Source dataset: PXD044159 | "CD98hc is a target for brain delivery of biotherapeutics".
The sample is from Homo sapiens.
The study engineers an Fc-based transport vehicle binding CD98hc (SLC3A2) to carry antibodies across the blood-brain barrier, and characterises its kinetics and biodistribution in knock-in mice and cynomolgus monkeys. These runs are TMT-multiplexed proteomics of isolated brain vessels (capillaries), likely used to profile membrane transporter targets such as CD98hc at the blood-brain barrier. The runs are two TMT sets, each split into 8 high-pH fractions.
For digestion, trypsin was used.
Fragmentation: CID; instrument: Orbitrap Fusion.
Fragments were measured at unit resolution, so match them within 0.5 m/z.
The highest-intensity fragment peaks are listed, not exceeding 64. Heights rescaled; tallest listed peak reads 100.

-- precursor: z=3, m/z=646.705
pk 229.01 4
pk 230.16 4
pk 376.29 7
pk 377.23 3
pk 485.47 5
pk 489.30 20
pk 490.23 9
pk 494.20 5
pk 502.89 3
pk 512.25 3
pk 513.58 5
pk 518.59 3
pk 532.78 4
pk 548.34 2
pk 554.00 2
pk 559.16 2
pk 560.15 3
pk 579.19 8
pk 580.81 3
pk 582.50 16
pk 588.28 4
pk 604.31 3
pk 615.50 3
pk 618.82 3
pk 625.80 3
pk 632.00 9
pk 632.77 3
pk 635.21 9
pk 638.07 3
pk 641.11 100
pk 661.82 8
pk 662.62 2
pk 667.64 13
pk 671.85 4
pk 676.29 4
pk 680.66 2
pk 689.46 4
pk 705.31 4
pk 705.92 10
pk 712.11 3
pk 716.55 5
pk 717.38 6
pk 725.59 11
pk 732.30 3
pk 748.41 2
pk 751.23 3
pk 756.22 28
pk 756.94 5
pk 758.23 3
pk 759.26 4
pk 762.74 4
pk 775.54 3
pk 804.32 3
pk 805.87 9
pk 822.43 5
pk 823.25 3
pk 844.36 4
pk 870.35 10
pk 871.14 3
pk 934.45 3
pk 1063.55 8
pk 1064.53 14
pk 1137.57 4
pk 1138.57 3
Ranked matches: {"QAEVTFVGHPGNLVIK(tmt)": "near certain"}
PTMs: a TMT 6/10/11-plex tag on K16 | Formula: C86[13C]4H145N22[15N]O24 | Intensity explained: 55% | Bond coverage: 9 of 15 | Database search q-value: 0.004 | Protein: Nidogen-1 (NID1, P14543) | Taxon: Homo sapiens | Order taken from the database: Q1-A2, G8-L13
Assigned peaks:
376.29 → y1
489.30 → y2
512.25 → b5-NH3
582.50 → y9++
588.28 → y3
632.00 → y10++
641.11 → precursor-H2O+++
667.64 → b13-NH3++
676.29 → b6
705.92 → y11++
725.59 → b14++
756.22 → y12++
775.54 → b7
805.87 → y13++
870.35 → y14++